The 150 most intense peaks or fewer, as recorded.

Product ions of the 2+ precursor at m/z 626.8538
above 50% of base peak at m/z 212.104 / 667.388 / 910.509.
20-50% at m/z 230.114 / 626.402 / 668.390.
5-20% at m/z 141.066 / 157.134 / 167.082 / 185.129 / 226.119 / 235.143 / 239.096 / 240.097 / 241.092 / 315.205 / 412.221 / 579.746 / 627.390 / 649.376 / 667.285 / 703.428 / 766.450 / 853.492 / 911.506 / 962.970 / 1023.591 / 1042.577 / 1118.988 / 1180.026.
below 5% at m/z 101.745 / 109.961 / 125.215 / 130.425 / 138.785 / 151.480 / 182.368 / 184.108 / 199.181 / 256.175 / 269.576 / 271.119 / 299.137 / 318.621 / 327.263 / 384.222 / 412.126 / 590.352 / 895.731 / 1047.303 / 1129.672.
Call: GTALGSVPGGSITK(+8.01)
Confidence in the match: 0.90
Modified residues: a heavy SILAC label on K14
Elemental formula: C47[13C]6H93N13[15N]2O19
Calculated monoisotopic mass: 1251.6914 Da
Intensity explained: 64%
Cleavages seen: 6 of 13
Protein's organism: Homo sapiens
Order taken from the database: G1-A3, P8-I12, T13-K14
Peak labels:
b(2)-H2O	141.066
int AL-CO	157.134
int AL	185.129
b(3)-H2O	212.104
b(3)	230.114
y(2)	256.175
int PGGS	299.137
int PGGSI	412.221
y(7)-H2O	649.376
y(7)	667.388
y(7) M+1	668.390
y(8)	766.450
y(9)	853.492
y(10)	910.509
y(10) M+1	911.506
y(11)	1023.591

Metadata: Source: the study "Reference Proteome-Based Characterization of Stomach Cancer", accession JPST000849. organism=Homo sapiens. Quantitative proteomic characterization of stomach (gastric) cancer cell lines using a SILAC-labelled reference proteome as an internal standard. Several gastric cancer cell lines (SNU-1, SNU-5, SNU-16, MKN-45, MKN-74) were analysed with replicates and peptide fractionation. Conditions of this sample: strain: MKN-74; material: cells; health: stomach cancer; fraction: fraction 7. Digestion enzyme: trypsin. Mass spectrometer: Q Exactive. Fragmentation method: HCD.